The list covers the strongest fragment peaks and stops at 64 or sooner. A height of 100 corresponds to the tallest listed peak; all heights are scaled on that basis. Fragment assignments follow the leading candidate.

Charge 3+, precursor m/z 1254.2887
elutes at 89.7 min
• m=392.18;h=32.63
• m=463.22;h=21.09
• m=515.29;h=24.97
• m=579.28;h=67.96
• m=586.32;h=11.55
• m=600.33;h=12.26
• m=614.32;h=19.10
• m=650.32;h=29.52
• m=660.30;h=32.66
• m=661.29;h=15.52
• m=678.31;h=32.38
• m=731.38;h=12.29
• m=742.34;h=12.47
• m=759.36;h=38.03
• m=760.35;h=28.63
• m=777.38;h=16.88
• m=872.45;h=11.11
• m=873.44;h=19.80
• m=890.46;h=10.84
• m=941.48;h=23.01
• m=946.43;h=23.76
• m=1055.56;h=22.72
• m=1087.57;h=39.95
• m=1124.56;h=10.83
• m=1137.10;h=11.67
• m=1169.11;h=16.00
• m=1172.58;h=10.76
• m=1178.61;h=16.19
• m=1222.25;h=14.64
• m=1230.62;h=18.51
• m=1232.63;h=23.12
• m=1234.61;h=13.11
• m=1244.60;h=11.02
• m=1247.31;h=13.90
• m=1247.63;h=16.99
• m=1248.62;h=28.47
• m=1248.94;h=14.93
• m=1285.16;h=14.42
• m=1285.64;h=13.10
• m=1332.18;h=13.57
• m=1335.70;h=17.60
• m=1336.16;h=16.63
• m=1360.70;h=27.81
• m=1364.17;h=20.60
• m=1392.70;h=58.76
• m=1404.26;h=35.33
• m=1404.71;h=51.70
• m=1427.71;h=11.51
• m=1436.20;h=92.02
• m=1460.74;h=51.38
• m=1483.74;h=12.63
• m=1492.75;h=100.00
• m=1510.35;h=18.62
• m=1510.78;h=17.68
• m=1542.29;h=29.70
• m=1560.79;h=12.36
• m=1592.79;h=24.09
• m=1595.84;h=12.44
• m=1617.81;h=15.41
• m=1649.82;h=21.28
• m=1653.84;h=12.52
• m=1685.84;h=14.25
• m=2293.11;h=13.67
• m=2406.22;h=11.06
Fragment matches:
y5 579.28
y6 +A 650.32
y20^2 1087.57
y21^2 +Y 1169.11
y22^2 +M 1234.61
y23^2 +T 1285.16
y25^2 +GT 1364.17
y26^2 +G 1392.70
y27^2 +S 1436.20
y28^2 +L 1492.75
y29^2 +V 1542.29
y30^2 +T 1592.79
y31^2 +N 1649.82
b3 +DLY 392.18
b4 +A 463.22
b6 +NT 678.31
b7 +V 777.38
b8 +L 890.46
y5-CH4SO 515.29
y6-CH4SO 586.32
y20-CH4SO^2 1055.56
y21-CH4SO^2 1137.10
y25-CH4SO^2 1332.18
y26-CH4SO^2 1360.70
y27-NH3^2 1427.71
y28-CH4SO^2 1460.74
y28-H2O^2 1483.74
b6-H2O 660.30
b6-NH3 661.29
b7-H2O 759.36
b7-NH3 760.35
b8-H2O 872.45
b8-NH3 873.44
b26-H2O^2 1404.71
precursor-NH3^3 1248.62
Potential peptides:
  DLYANTVLSGGTTMYPGIADRMQKEITALAPSTM[+15.9949]K | 0.45
  DLYANTVLSGGTTMYPGLADRMQKEITALAPSTM[+15.9949]K | 0.45
The sequence fits with Ile and with Leu.

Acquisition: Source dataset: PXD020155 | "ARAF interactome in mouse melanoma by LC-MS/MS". Sample organism: Mus musculus. Experimental condition: strain: NRAS-mutated mouse melanoma cells; material: cultured melanoma cells; medium: HAM F-12 with 10% fetal bovine serum; extract: anti-ARAF immunoprecipitation, on-bead tryptic digest. Digested with trypsin. Setup: Q Exactive HF-X, HCD.